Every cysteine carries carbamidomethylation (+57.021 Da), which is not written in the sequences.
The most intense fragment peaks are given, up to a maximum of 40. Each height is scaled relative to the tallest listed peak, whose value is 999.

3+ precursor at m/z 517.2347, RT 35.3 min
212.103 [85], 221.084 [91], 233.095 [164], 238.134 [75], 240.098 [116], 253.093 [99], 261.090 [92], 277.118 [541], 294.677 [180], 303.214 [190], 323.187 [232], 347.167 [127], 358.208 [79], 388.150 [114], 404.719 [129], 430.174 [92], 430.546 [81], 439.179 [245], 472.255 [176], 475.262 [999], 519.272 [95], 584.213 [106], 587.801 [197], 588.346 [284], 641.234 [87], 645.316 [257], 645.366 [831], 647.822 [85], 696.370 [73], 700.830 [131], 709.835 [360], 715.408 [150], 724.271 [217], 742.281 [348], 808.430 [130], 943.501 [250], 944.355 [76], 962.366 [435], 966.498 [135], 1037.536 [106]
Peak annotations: y(2) at 303.214, y(4) at 475.262, y(4)^2 at 238.134, y(5) at 588.346, y(5)^2 at 294.677, y(6) at 645.366, y(6)^2 at 323.187, y(7) at 808.430, y(7)^2 at 404.719, y(9) at 966.498, y(10) at 1037.536, y(10)^2 at 519.272, y(11)^2 at 587.801, y(12)^2 at 645.316, y(12)^3 at 430.546, y(13)^2 at 709.835, b(2) at 261.090, b(5) at 584.213, b(6) at 641.234, b(7) at 742.281, b(9) at 962.366, y(13)-H2O^2 at 700.830, b(7)-H2O at 724.271, b(9)-H2O at 944.355, a(2) at 233.095, int DH at 253.093
Suggested sequence: MEDHAGTYGLGDRK [90%]
PTMs: none
Elemental formula: C64H100N20O23S
Monoisotopic mass: 1548.6991 Da
Intensity explained: 73%
Bond coverage: 11 of 13
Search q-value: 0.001
Organism: Homo sapiens
Specificity: one end was not made by the enzyme

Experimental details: This one is from Homo sapiens. The enzyme used for digestion was trypsin. The instrument in this experiment was Orbitrap Exploris 480; ions were fragmented by HCD.